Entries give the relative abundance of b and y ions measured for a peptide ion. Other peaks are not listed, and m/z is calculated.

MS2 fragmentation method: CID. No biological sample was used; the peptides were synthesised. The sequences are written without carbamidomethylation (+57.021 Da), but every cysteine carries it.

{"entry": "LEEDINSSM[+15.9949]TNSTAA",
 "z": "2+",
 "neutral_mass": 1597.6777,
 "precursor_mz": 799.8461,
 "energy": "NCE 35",
 "peakList": [[349.1718,3.1,"y4"],[372.1765,3.1,"b3"],[463.2147,3.1,"y5"],[487.2035,7.7,"b4"],[564.2624,18.5,"y6"],[600.2875,84.6,"b5"],[711.2978,47.7,"y7"],[714.3304,58.4,"b6"],[885.3618,36.9,"y9"],[888.3945,16.9,"b8"],[999.4048,100.0,"y10"],[1035.4299,16.9,"b9"],[1112.4888,7.7,"y11"],[1136.4775,7.7,"b10"],[1227.5157,7.7,"y12"],[1250.5205,10.8,"b11"]]}

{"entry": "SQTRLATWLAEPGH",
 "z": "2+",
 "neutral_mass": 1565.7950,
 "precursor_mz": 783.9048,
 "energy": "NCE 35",
 "peakList": [[310.1510,34.0,"y3"],[439.1936,2.0,"y4"],[473.2467,1.0,"b4"],[510.2307,5.0,"y5"],[586.3307,1.0,"b5"],[623.3148,7.0,"y6"],[657.3679,6.0,"b6"],[676.3595,2.0,"y12(2+)"],[740.3888,2.0,"y13(2+)"],[758.4155,5.0,"b7"],[809.3940,4.0,"y7"],[910.4418,3.0,"y8"],[944.4948,12.0,"b8"],[981.4789,1.0,"y9"],[1057.5789,16.0,"b9"],[1094.5629,1.0,"y10"],[1128.6160,20.0,"b10"],[1257.6586,100.0,"b11"],[1411.7328,11.0,"b13"]]}

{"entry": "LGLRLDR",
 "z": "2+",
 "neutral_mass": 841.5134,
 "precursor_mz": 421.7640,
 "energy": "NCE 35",
 "peakList": [[175.1190,2.0,"y1"],[284.1969,1.0,"b3"],[290.1459,8.0,"y2"],[365.2219,14.0,"y6(2+)"],[403.2299,21.0,"y3"],[440.2980,10.0,"b4"],[553.3820,3.0,"b5"],[668.4090,100.0,"b6"]]}

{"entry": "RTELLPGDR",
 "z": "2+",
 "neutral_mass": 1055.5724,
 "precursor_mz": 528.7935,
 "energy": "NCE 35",
 "peakList": [[175.1190,38.0,"y1"],[258.1561,4.0,"b2"],[290.1459,2.0,"y2"],[347.1674,2.0,"y3"],[355.7134,2.0,"b6(2+)"],[384.2242,11.0,"b7(2+)"],[387.1987,17.0,"b3"],[400.2191,2.0,"y7(2+)"],[441.7376,5.0,"b8(2+)"],[444.2201,25.0,"y4"],[450.7429,2.0,"y8(2+)"],[500.2827,15.0,"b4"],[557.3042,8.0,"y5"],[613.3668,61.0,"b5"],[670.3882,34.0,"y6"],[710.4196,2.0,"b6"],[767.4410,5.0,"b7"],[799.4308,11.0,"y7"],[882.4680,100.0,"b8"],[900.4785,30.0,"y8"]]}

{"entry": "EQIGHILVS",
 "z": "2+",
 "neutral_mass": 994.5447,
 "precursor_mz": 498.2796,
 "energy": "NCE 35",
 "peakList": [[205.1183,20.0,"y2"],[258.1085,4.0,"b2"],[318.2024,1.0,"y3"],[369.7291,2.0,"y7(2+)"],[371.1925,1.0,"b3"],[396.2242,7.0,"b7(2+)"],[428.2140,1.0,"b4"],[431.2864,1.0,"y4"],[433.7584,1.0,"y8(2+)"],[445.7584,100.0,"b8(2+)"],[565.2729,2.0,"b5"],[625.3668,12.0,"y6"],[678.3569,3.0,"b6"],[738.4509,8.0,"y7"],[791.4410,22.0,"b7"],[890.5094,8.0,"b8"]]}

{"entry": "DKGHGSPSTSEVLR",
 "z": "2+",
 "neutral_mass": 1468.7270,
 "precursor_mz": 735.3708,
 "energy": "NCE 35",
 "peakList": [[244.1292,3.0,"b2"],[288.2030,2.0,"y2"],[301.1506,2.0,"b3"],[340.1616,1.0,"b7(2+)"],[387.2714,7.0,"y3"],[438.2096,17.0,"b4"],[477.7174,7.0,"b10(2+)"],[495.2310,9.0,"b5"],[516.3140,2.0,"y4"],[582.2631,20.0,"b6"],[585.2991,35.0,"y11(2+)"],[603.3461,3.0,"y5"],[613.8098,37.0,"y12(2+)"],[648.3149,1.0,"b13(2+)"],[677.8573,100.0,"y13(2+)"],[679.3158,6.0,"b7"],[704.3937,5.0,"y6"],[766.3478,4.0,"b8"],[791.4258,3.0,"y7"],[867.3955,5.0,"b9"],[888.4785,82.0,"y8"],[975.5106,25.0,"y9"],[1032.5320,71.0,"y10"],[1083.4701,4.0,"b11"],[1169.5909,8.0,"y11"],[1182.5386,2.0,"b12"],[1226.6124,7.0,"y12"],[1295.6227,6.0,"b13"]]}

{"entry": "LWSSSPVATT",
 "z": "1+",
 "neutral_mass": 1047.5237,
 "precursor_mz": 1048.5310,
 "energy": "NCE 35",
 "peakList": [[300.1707,1.0,"b2"],[387.2027,3.0,"b3"],[474.2347,1.0,"b4"],[488.2715,100.0,"y5"],[561.2667,7.0,"b5"],[575.3035,15.0,"y6"],[658.3195,3.0,"b6"],[662.3356,11.0,"y7"],[749.3676,24.0,"y8"],[757.3879,24.0,"b7"],[828.4250,53.0,"b8"],[929.4727,62.0,"b9"],[935.4469,3.0,"y9"]]}

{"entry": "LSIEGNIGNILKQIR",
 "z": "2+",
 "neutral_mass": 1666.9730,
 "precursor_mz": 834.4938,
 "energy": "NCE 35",
 "peakList": [[288.2030,9.0,"y2"],[314.2074,2.0,"b3"],[416.2616,28.0,"y3"],[443.2500,3.0,"b4"],[471.2982,2.0,"y8(2+)"],[500.2715,1.0,"b5"],[527.8402,5.0,"y9(2+)"],[544.3566,36.0,"y4"],[584.8617,4.0,"y10(2+)"],[613.3724,49.0,"y11(2+)"],[614.3144,13.0,"b6"],[626.8666,1.0,"b12(2+)"],[657.4406,36.0,"y5"],[677.8937,36.0,"y12(2+)"],[690.8959,5.0,"b13(2+)"],[727.3985,12.0,"b7"],[734.4357,44.0,"y13(2+)"],[747.4379,5.0,"b14(2+)"],[770.5247,25.0,"y6"],[777.9517,37.0,"y14(2+)"],[784.4199,5.0,"b8"],[884.5676,15.0,"y7"],[898.4629,4.0,"b9"],[941.5891,100.0,"y8"],[1011.5469,17.0,"b10"],[1054.6731,24.0,"y9"],[1124.6310,7.0,"b11"],[1168.7161,12.0,"y10"],[1225.7375,30.0,"y11"],[1252.7260,5.0,"b12"],[1354.7802,11.0,"y12"],[1380.7845,6.0,"b13"],[1467.8641,2.0,"y13"],[1493.8687,13.0,"b14"]]}

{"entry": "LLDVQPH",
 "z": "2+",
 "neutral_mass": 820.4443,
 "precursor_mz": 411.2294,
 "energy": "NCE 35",
 "peakList": [[227.1754,35.0,"b2"],[253.1295,6.0,"y2"],[342.2024,9.0,"b3"],[354.6874,2.0,"y6(2+)"],[381.1881,4.0,"y3"],[441.2708,3.0,"b4"],[480.2565,9.0,"y4"],[569.3293,3.0,"b5"],[595.2834,100.0,"y5"],[708.3675,5.0,"y6"]]}

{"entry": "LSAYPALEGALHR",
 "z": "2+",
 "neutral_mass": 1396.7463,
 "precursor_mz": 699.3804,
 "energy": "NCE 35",
 "peakList": [[272.1605,3.0,"b3"],[312.1779,3.0,"y2"],[425.2619,3.0,"y3"],[435.2238,5.0,"b4"],[482.2722,29.0,"y9(2+)"],[496.2990,2.0,"y4"],[553.3205,15.0,"y5"],[563.8038,20.0,"y10(2+)"],[599.3224,14.0,"y11(2+)"],[603.3137,2.0,"b6"],[642.8384,6.0,"y12(2+)"],[682.3631,15.0,"y6"],[716.3978,2.0,"b7"],[795.4471,7.0,"y7"],[845.4404,3.0,"b8"],[866.4843,5.0,"y8"],[963.5370,100.0,"y9"],[973.4989,1.0,"b10"],[1086.5830,2.0,"b11"],[1126.6003,2.0,"y10"],[1197.6375,2.0,"y11"],[1223.6418,4.0,"b12"]]}

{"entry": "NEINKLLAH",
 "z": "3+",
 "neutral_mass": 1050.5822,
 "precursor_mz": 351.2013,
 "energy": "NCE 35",
 "peakList": [[156.0768,15.0,"y1"],[227.1139,10.0,"y2"],[244.0928,15.0,"b2"],[340.1979,100.0,"y3"],[404.7556,60.0,"y7(2+)"],[453.2820,10.0,"y4"],[469.2769,10.0,"y8(2+)"],[471.2198,15.0,"b4"]]}

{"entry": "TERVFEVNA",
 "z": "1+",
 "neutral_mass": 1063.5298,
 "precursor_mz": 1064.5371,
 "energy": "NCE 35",
 "peakList": [[303.1663,2.0,"y3"],[387.1987,14.0,"b3"],[486.2671,6.0,"b4"],[633.3355,10.0,"b5"],[762.3781,80.0,"b6"],[834.4468,100.0,"y7"],[861.4465,15.0,"b7"],[963.4894,7.0,"y8"],[975.4894,40.0,"b8"]]}